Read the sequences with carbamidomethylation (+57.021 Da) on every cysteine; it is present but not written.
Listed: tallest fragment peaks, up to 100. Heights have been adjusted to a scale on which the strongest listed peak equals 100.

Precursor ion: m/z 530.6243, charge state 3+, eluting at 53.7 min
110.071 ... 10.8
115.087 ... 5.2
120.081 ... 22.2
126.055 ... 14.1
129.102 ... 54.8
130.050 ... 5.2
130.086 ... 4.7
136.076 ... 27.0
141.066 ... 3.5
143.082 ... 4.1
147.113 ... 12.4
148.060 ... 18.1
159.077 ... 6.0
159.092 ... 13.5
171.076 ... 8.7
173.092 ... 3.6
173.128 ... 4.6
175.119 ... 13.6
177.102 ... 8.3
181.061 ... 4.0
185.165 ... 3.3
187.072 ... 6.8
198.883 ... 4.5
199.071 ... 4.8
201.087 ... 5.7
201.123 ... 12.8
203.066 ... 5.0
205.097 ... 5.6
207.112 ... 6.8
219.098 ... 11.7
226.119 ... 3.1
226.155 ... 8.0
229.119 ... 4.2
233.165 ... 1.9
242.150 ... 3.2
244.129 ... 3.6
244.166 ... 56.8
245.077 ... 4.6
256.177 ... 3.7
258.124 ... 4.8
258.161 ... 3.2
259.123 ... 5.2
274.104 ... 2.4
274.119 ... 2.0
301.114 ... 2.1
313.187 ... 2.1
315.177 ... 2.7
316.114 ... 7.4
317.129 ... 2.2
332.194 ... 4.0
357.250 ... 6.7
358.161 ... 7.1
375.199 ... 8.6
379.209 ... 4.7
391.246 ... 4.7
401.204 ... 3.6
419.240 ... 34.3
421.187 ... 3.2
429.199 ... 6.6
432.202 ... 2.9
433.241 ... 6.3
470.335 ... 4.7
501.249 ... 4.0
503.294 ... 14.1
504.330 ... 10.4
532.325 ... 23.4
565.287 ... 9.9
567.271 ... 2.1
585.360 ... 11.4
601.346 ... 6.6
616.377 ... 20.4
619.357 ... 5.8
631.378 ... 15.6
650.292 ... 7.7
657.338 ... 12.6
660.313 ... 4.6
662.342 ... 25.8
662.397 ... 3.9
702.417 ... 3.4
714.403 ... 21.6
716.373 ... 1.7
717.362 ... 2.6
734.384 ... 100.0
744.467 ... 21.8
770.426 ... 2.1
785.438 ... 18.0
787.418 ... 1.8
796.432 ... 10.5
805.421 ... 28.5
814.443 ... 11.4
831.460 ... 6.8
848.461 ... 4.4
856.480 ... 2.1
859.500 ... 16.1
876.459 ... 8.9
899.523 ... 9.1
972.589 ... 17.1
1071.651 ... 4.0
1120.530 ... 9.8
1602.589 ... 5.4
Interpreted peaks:
- 147.113: y1 +K
- 244.166: y2 +P
- 357.250: y3 +L
- 470.335: y4 +L
- 585.360: y5 +D
- 714.403: y6 +E
- 785.438: y7 +A
- 856.480: y8 +A
- 256.177: b2 +RV
- 419.240: b3 +Y
- 532.325: b4 +I
- 619.357: b5 +S
- 734.384: b6 +D
- 805.421: b7 +A
- 876.459: b8 +A
- 1120.530: b10 +ED
- 129.102: y1-H2O
- 130.086: y1-NH3
- 226.155: y2-H2O
- 120.081: b2-NH3²⁺
- 601.346: b5-H2O
- 716.373: b6-H2O
- 717.362: b6-NH3
- 391.246: a3
- 504.330: a4
- 848.461: a8
- 115.087: internal AA-CO
- 143.082: internal AA
- 159.077: internal DA-CO
- 173.092: internal AE-CO
- 173.128: internal IS-CO
- 187.072: internal DA
- 201.087: internal AE
- 201.123: internal IS
- 203.066: internal SD
- 229.119: internal DL
- 245.077: internal ED
- 274.104: internal SDA
- 316.114: internal AED
- 358.161: internal EDL
- 429.199: internal AEDL
- 136.076: Imm-Y
Proposed peptide: RVYISDAAEDLLPK
Confidence: 99%
Modifications: none | Molecular formula: C71H116N18O23 | Calculated mass: 1588.8461 Da | Explained intensity: 57% | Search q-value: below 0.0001

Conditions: Origin (species): Schistosoma mansoni. Conditions of this sample: material: esophageal fragment; time: adult, 45 days after mouse infection. The peptides come from proteins digested with trypsin.